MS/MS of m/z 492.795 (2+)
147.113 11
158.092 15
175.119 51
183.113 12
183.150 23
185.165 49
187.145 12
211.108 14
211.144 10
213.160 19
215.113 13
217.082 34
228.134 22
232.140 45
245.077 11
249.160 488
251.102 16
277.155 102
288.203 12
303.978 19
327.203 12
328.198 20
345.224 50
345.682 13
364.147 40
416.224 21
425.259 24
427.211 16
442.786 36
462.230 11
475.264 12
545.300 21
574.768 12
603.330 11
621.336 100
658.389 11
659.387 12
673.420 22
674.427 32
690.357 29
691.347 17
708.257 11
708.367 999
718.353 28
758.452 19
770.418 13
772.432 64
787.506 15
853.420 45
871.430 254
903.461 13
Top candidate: VINLLQER (confidence 0.90)
PTMs: none; Formula: C43H77N13O13; Calculated monoisotopic mass: 983.5764 Da; Explained intensity: 8%; Source protein: Protein transport protein Sec24A (SEC24A, A6QNT8); Protein positions: 356-363; Organism: Bos taurus; Observed mass: 983.575 Da; Residues whose order the peaks leave open: V1-I2, L5-E7
Explained peaks:
147.113 11 ?
158.092 15 y1-NH3
175.119 51 y1
183.113 12 ?
183.150 23 ?
185.165 49 a2
187.145 12 ?
211.108 14 ?
211.144 10 ?
213.160 19 b2
215.113 13 ?
217.082 34 ?
228.134 22 ?
232.140 45 ?
245.077 11 ?
249.160 488 ?
251.102 16 ?
277.155 102 ?
288.203 12 ?
303.978 19 ?
327.203 12 b3
328.198 20 ?
345.224 50 ?
345.682 13 ?
364.147 40 ?
416.224 21 ?
425.259 24 ?
427.211 16 ?
442.786 36 ?
462.230 11 ?
475.264 12 ?
545.300 21 y4
574.768 12 ?
603.330 11 ?
621.336 100 ?
658.389 11 y5
659.387 12 ?
673.420 22 ?
674.427 32 ?
690.357 29 ?
691.347 17 ?
708.257 11 ?
708.367 999 ?
718.353 28 ?
758.452 19 ?
770.418 13 ?
772.432 64 y6
787.506 15 ?
853.420 45 ?
871.430 254 ?
903.461 13 ?

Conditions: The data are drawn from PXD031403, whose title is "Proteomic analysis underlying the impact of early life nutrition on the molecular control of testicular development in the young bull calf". The biological material was derived from Bos taurus. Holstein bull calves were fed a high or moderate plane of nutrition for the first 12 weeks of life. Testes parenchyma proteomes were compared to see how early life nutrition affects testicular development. Experimental condition: material: testes parenchyma. Enzyme: trypsin. Run on Q Exactive, fragmented with HCD.